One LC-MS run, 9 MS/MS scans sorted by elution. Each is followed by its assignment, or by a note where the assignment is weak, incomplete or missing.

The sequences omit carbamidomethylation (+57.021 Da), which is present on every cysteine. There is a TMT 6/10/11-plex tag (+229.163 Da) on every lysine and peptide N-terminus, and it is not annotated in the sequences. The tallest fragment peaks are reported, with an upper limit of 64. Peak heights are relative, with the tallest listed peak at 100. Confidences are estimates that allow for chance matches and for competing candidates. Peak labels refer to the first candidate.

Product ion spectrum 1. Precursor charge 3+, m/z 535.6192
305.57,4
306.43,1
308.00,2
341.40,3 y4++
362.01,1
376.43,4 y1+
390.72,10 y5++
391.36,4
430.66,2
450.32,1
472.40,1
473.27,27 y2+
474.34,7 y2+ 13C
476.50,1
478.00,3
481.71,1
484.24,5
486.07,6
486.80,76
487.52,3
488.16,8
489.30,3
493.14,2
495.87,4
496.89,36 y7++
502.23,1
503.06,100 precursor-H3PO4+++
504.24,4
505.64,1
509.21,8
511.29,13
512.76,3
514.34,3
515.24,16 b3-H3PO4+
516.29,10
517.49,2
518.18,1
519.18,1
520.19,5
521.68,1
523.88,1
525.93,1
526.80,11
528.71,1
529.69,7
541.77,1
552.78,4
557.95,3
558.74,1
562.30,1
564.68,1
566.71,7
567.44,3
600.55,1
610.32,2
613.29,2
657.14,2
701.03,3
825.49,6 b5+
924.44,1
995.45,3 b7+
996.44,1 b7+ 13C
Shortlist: {"TTT[Phospho]PDVAHPK": "toss-up", "T[Phospho]TTPDVAHPK": "long shot", "TT[Phospho]TPDVAHPK": "long shot"}
Same sequence; the site is what is uncertain.

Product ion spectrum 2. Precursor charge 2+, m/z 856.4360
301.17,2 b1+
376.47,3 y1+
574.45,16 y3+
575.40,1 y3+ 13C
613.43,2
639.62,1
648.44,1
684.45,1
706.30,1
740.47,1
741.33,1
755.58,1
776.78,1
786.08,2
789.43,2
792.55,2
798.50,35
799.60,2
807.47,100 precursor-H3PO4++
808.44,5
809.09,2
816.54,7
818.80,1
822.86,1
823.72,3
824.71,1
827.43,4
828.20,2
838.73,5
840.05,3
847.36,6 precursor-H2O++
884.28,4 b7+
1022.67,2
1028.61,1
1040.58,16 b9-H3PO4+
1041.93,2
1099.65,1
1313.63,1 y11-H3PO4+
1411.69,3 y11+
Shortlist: {"APSQAAESS[Phospho]PTK": "very likely"}
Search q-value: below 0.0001
Order not fixed by the main ion series: P2-E7, S8-S9, P10-T11

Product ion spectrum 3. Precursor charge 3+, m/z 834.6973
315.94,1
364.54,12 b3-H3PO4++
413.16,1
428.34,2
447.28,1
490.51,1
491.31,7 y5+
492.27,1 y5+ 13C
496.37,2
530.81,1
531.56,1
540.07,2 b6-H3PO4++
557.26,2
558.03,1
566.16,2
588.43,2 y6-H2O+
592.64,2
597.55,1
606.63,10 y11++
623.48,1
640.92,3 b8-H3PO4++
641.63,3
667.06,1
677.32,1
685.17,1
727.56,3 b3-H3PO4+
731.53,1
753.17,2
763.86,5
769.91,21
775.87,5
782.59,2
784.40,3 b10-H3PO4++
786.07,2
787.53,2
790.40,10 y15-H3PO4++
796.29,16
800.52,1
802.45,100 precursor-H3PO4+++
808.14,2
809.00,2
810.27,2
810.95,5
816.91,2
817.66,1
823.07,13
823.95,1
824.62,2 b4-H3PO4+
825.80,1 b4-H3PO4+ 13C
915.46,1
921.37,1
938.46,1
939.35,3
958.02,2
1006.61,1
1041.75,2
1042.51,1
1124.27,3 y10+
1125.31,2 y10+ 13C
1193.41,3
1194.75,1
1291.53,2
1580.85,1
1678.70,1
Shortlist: {"AKS[Phospho]PS[Phospho]SDSWTCADASTGR": "likely", "AKS[Phospho]PSSDS[Phospho]WTCADASTGR": "long shot", "AKS[Phospho]PSS[Phospho]DSWTCADASTGR": "long shot"}
Same sequence; the site is what is uncertain.

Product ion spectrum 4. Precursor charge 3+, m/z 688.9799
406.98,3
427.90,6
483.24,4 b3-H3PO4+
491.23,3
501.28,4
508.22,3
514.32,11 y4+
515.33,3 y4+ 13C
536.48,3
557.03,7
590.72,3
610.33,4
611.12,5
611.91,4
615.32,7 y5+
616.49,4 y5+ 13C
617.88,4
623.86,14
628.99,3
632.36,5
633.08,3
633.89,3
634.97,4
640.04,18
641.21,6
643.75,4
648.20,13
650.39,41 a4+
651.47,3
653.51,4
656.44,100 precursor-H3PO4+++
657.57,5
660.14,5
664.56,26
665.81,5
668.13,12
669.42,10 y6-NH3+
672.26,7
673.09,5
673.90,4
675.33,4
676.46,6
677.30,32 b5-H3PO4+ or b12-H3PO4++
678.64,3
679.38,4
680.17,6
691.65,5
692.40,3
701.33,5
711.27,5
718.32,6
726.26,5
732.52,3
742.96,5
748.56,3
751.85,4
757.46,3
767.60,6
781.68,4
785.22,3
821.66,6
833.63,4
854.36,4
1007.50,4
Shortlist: {"S[Phospho]PSPPPDGS[Phospho]PAATPEIR": "toss-up", "SPS[Phospho]PPPDGS[Phospho]PAATPEIR": "toss-up"}
Same sequence; the site is what is uncertain.

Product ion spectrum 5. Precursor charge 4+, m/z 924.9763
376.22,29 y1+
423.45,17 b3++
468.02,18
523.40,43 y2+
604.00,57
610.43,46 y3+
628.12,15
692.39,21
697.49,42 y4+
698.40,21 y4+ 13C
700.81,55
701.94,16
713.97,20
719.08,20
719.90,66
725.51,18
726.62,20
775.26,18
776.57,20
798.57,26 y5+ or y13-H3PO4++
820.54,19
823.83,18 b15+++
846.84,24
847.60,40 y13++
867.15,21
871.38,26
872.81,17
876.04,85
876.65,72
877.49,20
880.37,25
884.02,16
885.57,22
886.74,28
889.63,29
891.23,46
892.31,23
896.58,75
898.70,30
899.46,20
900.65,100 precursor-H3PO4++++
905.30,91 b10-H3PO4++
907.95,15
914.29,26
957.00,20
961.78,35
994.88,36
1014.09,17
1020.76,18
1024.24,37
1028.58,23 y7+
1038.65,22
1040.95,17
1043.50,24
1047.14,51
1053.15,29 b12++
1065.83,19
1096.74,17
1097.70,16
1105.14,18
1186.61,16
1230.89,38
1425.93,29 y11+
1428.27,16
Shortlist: {"EKEPTKPLES[Phospho]PTS[Phospho]PVSNETTSSFK": "toss-up", "EKEPTKPLES[Phospho]PTSPVS[Phospho]NETTSSFK": "long shot", "EKEPTKPLESPTS[Phospho]PVS[Phospho]NETTSSFK": "long shot"}
Same sequence; the site is what is uncertain.

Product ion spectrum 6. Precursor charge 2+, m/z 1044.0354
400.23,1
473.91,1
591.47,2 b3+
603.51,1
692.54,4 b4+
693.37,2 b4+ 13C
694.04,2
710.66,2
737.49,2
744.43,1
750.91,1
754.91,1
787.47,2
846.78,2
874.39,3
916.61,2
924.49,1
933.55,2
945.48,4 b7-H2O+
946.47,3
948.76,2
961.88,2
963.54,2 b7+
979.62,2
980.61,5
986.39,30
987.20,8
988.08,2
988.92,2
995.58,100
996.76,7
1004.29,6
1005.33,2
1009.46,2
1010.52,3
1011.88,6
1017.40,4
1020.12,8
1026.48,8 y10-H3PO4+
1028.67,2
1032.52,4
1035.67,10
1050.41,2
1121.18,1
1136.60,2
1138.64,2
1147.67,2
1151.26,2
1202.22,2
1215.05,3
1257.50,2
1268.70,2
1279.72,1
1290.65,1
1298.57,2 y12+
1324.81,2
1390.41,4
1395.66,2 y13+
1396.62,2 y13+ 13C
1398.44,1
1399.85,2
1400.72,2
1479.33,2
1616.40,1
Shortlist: {"ITFTPSSGIS[Phospho]SEVTVPR": "likely", "ITFTPSS[Phospho]GISSEVTVPR": "long shot", "ITFTPS[Phospho]SGISSEVTVPR": "long shot"}
Same sequence; the site is what is uncertain.

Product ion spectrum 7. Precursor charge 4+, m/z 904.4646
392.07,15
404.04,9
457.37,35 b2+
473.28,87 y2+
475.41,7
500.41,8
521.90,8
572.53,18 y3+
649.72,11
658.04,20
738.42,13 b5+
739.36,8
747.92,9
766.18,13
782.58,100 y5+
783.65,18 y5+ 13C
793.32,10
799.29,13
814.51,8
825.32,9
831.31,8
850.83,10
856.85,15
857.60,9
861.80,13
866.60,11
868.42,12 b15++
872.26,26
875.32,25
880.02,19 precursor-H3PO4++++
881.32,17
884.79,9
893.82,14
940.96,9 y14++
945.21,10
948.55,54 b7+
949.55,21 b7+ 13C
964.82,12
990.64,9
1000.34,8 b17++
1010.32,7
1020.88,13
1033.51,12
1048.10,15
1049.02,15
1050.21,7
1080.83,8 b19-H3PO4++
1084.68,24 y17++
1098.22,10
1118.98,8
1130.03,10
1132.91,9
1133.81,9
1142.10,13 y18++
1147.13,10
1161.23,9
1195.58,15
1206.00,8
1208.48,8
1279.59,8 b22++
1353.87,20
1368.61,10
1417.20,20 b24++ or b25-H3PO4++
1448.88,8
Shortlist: {"VQPPSPLPSSIDSNSS[Phospho]PEEATQFQPIVPK": "likely", "VQPPSPLPSSIDSNS[Phospho]SPEEATQFQPIVPK": "long shot"}
Same sequence; the site is what is uncertain.

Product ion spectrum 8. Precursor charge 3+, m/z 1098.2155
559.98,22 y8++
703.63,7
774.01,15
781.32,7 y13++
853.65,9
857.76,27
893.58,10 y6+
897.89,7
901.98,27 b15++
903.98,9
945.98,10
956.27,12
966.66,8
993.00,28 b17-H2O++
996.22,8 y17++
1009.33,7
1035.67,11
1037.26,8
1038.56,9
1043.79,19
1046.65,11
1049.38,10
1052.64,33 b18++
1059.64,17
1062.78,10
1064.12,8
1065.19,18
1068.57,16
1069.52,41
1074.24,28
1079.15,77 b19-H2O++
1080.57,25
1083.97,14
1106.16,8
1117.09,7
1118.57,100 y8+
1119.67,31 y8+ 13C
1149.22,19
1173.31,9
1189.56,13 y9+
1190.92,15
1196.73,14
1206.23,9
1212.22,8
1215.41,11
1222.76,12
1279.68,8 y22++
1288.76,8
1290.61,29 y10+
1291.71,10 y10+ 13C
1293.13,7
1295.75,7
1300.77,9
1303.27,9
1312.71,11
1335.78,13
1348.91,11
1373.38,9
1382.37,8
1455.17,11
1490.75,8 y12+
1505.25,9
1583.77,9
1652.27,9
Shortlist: {"LSSFATS[Phospho]VAEDQSVASLTAPQTEETGK": "long shot", "LSSFATSVAEDQS[Phospho]VASLTAPQTEETGK": "long shot", "LSS[Phospho]FATSVAEDQSVASLTAPQTEETGK": "long shot", "LS[Phospho]SFATSVAEDQSVASLTAPQTEETGK": "long shot"}
Same sequence; the site is what is uncertain.

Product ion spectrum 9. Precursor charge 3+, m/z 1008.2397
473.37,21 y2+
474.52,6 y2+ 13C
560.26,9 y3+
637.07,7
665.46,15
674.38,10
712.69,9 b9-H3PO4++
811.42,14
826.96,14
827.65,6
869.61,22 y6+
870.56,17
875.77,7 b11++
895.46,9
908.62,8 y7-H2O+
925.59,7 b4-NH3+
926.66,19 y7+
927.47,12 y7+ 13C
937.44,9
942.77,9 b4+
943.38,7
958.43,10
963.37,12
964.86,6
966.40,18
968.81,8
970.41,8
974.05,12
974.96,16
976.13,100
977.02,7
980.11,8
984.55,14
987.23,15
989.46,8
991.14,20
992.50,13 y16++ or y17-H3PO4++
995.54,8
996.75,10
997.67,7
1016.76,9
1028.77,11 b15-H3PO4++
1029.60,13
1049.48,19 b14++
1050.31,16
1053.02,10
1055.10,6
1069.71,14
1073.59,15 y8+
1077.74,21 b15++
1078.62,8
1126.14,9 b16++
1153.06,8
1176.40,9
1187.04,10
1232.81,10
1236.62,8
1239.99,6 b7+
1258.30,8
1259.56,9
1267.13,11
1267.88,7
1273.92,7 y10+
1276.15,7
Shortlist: {"IEKLPSIS[Phospho]DLDSIFGPVLSPK": "likely", "IEKLPS[Phospho]ISDLDSIFGPVLSPK": "long shot", "IEKLPSISDLDS[Phospho]IFGPVLSPK": "long shot"}
Same sequence; the site is what is uncertain.

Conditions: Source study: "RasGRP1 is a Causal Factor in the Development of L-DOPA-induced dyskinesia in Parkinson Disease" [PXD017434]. The sample under study is from Mus musculus. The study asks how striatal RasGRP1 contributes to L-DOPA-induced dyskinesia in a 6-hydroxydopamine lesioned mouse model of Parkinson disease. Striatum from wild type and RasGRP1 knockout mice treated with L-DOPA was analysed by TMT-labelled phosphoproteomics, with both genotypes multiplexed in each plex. Striatum lysed in RIPA, acetone precipitated, reduced/alkylated, trypsin digested, TMT labelled and pooled; phosphopeptides enriched with Fe-NTA; nanoLC on PepMap C18 (240 min gradient), Orbitrap Fusion SPS-MS3. Conditions of this sample: material: striatum; treatment: L-DOPA; extract: phosphopeptide enrichment (Fe-NTA). Digested with trypsin. Instrument: Orbitrap Fusion (fragmentation by CID). Fragments were measured at unit resolution, so match them within 0.5 m/z.